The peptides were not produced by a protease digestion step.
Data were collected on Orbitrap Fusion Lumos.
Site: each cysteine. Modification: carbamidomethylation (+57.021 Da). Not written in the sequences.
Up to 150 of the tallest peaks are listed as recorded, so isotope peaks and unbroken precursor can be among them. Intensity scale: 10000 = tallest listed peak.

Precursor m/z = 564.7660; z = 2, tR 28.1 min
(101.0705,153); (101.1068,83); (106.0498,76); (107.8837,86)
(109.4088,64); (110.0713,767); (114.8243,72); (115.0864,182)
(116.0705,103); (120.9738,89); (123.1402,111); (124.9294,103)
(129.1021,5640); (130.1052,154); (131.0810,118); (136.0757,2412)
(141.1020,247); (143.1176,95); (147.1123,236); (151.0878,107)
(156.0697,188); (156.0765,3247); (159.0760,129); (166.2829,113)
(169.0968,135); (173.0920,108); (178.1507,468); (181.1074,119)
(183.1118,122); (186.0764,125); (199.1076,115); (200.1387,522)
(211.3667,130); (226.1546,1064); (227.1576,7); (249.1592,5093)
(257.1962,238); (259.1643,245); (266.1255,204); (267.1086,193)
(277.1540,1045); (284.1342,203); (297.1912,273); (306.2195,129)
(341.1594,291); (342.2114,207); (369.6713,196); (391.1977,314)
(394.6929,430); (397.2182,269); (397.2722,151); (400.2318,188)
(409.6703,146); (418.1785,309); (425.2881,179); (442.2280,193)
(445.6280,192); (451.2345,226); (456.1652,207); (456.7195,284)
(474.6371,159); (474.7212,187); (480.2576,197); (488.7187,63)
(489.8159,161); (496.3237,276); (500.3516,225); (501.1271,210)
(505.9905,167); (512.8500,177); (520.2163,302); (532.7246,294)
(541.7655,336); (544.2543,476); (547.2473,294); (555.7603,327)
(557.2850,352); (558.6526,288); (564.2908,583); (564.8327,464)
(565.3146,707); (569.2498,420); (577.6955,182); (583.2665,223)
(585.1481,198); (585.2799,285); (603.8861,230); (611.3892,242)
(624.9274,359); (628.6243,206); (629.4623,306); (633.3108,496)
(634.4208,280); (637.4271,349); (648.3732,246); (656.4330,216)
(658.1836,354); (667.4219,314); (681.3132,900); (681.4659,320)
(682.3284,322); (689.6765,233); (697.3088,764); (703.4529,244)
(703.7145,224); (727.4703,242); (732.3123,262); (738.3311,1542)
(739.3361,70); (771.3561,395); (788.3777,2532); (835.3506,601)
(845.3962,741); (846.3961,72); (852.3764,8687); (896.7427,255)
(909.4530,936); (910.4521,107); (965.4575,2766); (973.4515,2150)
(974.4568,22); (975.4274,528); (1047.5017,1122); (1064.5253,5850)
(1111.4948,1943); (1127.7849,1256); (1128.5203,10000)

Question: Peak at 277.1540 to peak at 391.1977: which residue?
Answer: The separation is 114.0437, consistent with asparagine (N) at residue mass 114.0429.

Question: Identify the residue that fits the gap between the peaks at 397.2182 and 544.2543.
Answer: The peaks are 147.0361 apart, matching methionine (M) with oxidation with residue mass 147.0354.

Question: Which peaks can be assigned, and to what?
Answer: 156.0765 is y1, 284.1342 is y2, 397.2182 is y3, 544.2543 is y4, 681.3132 is y5, 341.1594 is y5^2, 738.3311 is y6, 369.6713 is y6^2, 852.3764 is y7, 965.4575 is y8, 277.1540 is b2, 391.1977 is b3, 585.2799 is b5, 732.3123 is b6, 845.3962 is b7, 973.4515 is b8, 266.1255 is y2-H2O, 267.1086 is y2-NH3, 480.2576 is y4-CH4SO, 788.3777 is y7-CH4SO, 835.3506 is y7-NH3, 418.1785 is y7-NH3^2, 474.7212 is y8-NH3^2, 909.4530 is b8-CH4SO, 249.1592 is a2, 557.2850 is a5, 555.7603 is precursor-H2O^2, 1128.5203 is precursor, 456.1652 is NGHM(ox) internal, 101.0705 is immonium Q, 110.0713 is immonium H, 136.0757 is immonium Y, 739.3361 is y6 M+1, 846.3961 is b7 M+1, 910.4521 is b8-CH4SO M+1, 974.4568 is b8 M+1

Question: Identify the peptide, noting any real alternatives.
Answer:
- YINGHM(ox)LQH [99%]